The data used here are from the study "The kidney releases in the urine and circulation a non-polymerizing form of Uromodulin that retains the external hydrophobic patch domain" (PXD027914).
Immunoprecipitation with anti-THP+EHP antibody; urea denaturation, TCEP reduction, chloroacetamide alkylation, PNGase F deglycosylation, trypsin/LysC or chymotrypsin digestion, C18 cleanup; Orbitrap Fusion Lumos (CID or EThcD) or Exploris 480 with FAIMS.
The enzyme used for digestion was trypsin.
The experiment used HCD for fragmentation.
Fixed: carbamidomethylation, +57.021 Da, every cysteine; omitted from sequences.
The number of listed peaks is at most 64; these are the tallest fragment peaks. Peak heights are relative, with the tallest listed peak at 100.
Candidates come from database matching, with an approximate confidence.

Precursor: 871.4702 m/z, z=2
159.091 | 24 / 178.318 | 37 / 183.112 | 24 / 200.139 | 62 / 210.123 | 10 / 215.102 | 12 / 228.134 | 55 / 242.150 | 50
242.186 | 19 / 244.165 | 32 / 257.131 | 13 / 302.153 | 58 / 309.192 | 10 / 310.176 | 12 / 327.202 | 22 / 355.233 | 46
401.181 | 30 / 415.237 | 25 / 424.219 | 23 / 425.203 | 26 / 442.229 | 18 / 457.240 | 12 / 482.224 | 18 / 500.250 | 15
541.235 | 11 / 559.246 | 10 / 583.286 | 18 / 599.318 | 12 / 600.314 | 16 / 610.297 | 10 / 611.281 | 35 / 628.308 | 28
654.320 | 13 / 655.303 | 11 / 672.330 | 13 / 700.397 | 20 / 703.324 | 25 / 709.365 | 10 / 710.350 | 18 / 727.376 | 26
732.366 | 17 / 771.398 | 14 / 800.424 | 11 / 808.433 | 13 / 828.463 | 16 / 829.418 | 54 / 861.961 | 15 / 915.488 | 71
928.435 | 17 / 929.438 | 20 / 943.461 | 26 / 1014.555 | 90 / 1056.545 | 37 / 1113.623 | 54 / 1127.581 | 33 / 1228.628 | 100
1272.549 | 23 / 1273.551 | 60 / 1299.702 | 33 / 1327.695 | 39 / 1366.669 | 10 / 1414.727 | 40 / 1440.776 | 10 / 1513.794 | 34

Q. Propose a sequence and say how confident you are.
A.
1. GLMLVTALNPHIGYDK, 99%

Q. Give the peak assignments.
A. 425.203: y3, 482.224: y4, 732.366: y6, 829.418: y7, 943.461: y8, 1056.545: y9, 1127.581: y10, 1228.628: y11, 1327.695: y12, 1440.776: y13, 302.153: b3, 415.237: b4
Likely also present: QVVDWVVSQGNTALKP (2+), giving 228.134: b2, 244.165: y2, 327.202: b3, 442.229: b4, 628.308: b5, 700.397: y7, 727.376: b6, 915.488: y9, 1014.555: y10, 1113.623: y11, 1299.702: y12, 1414.727: y13, 1513.794: y14